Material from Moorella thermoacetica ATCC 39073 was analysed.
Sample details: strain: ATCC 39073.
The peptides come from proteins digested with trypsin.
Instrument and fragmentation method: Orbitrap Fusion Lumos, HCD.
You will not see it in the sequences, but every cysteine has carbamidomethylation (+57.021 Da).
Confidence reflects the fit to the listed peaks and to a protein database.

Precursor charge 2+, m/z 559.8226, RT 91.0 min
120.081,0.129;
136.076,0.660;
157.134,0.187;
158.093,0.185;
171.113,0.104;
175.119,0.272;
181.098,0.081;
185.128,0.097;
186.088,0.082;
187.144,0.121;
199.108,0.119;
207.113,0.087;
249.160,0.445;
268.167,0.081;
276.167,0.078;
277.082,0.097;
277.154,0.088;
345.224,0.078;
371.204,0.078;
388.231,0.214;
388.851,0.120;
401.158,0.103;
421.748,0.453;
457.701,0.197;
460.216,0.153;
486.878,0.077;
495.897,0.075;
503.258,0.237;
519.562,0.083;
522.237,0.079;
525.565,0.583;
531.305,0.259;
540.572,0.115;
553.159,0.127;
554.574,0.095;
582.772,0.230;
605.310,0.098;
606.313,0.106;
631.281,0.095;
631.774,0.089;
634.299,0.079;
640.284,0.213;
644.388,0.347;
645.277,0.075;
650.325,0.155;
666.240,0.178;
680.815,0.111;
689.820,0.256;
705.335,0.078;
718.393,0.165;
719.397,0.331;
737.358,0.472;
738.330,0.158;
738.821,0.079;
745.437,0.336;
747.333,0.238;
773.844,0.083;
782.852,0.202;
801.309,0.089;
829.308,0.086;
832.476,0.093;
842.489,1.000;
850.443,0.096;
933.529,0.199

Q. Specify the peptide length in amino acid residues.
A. Length: 9 residues.

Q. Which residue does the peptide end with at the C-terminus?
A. R = arginine.

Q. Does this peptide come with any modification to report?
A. No reportable modification.

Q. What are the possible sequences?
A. YLPTLWLGR (almost certain, 99%)

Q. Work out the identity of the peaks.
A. y1 (175.12); y3 (345.22); y4 (531.31); y5 (644.39); y6 (745.44); y7 (842.49); y7++ (421.75); b2 (277.15); y1-NH3 (158.09); a2 (249.16); imm. Y (136.08)

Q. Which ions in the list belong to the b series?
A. b2.

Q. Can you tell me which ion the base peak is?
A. The peak at m/z 842.489 comes from y7, that is, the last 7 residues (PTLWLGR), charge 1+.

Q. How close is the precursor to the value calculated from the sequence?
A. Computed m/z 559.8215, giving +2.0 ppm error.

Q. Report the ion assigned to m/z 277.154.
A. The peak at m/z 277.154 is assigned to b2, which represents the first 2 residues (YL), charge 1+.